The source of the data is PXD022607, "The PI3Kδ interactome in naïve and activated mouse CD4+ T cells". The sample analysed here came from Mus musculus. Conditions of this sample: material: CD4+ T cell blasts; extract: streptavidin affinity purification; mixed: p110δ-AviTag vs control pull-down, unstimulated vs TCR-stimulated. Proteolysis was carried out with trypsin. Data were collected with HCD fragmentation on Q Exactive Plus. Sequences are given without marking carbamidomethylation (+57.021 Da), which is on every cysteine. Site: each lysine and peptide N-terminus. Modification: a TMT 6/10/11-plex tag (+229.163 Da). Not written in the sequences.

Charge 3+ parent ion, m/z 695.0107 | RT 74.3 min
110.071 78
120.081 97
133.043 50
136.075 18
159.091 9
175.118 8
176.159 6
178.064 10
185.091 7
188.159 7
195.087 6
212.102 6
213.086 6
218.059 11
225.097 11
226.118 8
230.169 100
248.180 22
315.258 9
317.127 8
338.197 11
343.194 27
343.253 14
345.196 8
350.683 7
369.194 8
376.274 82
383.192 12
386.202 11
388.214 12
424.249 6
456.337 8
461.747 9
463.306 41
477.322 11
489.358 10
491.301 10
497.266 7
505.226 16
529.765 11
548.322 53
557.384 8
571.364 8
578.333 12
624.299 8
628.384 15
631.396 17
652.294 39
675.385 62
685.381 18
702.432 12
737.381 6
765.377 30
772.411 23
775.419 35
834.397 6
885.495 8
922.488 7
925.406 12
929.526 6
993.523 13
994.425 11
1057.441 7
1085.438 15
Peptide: DCFICCILSHGDK
Posterior probability: 99%
Molecular formula: C83[13C]8H145N21[15N]2O26S3
Monoisotopic mass: 2082.0102 Da
Explained intensity: 57%
Backbone bonds with an ion: 12 of 12
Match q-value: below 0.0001
Protein match: Caspase-8 (Casp8, O89110)
Position in protein: 310-322
Taxon: Mus musculus
Precursor neutral mass: 2082.010 Da
Order not fixed by the main ion series: none
Fragment ions:
110.071 78 H immonium
120.081 97 F immonium
133.043 50 C(cam) immonium
136.075 18 unassigned
159.091 9 unassigned
175.118 8 unassigned
176.159 6 unassigned
178.064 10 unassigned
185.091 7 unassigned
188.159 7 unassigned
195.087 6 internal HG
212.102 6 unassigned
213.086 6 unassigned
218.059 11 unassigned
225.097 11 internal SH
226.118 8 unassigned
230.169 100 whole tag
248.180 22 unassigned
315.258 9 unassigned
317.127 8 unassigned
338.197 11 unassigned
343.194 27 y4++
343.253 14 unassigned
345.196 8 b1
350.683 7 unassigned
369.194 8 unassigned
376.274 82 y1
383.192 12 unassigned
386.202 11 unassigned
388.214 12 unassigned
424.249 6 unassigned
456.337 8 unassigned
461.747 9 unassigned
463.306 41 unassigned
477.322 11 unassigned
489.358 10 unassigned
491.301 10 y2
497.266 7 unassigned
505.226 16 b2
529.765 11 unassigned
548.322 53 y3
557.384 8 unassigned
571.364 8 unassigned
578.333 12 unassigned
624.299 8 a3
628.384 15 unassigned
631.396 17 unassigned
652.294 39 b3
675.385 62 unassigned
685.381 18 y4
702.432 12 unassigned
737.381 6 a4
765.377 30 b4
772.411 23 y5
775.419 35 unassigned
834.397 6 unassigned
885.495 8 y6
922.488 7 unassigned
925.406 12 b5
929.526 6 unassigned
993.523 13 unassigned
994.425 11 unassigned
1057.441 7 a6
1085.438 15 b6